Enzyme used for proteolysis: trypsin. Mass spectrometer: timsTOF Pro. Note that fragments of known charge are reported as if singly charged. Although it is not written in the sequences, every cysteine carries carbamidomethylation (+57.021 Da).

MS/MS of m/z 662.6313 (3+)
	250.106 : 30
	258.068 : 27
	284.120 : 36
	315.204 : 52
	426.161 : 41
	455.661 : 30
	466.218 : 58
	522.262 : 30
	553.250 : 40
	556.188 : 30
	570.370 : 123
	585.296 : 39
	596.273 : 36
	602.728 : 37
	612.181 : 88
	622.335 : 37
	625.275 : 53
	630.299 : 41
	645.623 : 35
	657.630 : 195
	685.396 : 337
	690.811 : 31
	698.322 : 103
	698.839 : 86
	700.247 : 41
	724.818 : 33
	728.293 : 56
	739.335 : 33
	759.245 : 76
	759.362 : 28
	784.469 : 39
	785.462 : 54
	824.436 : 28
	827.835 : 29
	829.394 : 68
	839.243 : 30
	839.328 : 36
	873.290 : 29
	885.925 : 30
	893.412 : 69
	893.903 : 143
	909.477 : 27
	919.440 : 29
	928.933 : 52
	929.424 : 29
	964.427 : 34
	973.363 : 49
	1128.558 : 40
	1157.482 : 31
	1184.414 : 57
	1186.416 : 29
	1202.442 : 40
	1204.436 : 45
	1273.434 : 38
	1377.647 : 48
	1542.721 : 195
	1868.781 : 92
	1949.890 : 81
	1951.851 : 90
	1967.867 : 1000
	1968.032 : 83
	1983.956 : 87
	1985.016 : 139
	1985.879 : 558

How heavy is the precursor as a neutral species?
It comes to 1984.872 Da, via (m/z − 1.00728) × 3.

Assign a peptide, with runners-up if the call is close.
EAENFHEDDDVDVRPAK
Match confidence: secure, 99%

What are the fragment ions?
315.204 (y3), 570.370 (y5), 685.396 (y6), 784.469 (y7), 698.322 (y12++), 1542.721 (y13), 893.412 (y15++), 928.933 (y16++), 728.293 (b6), 1202.442 (b10), 1377.647 (y12-H2O), 426.161 (b4-H2O), 839.328 (b7-H2O), 1184.414 (b10-H2O), 700.247 (b12-NH3++), 827.835 (b14-NH3++), 1985.879 (p)

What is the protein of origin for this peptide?
Nexilin (Nexn, Q7TPW1), residues 416 to 432.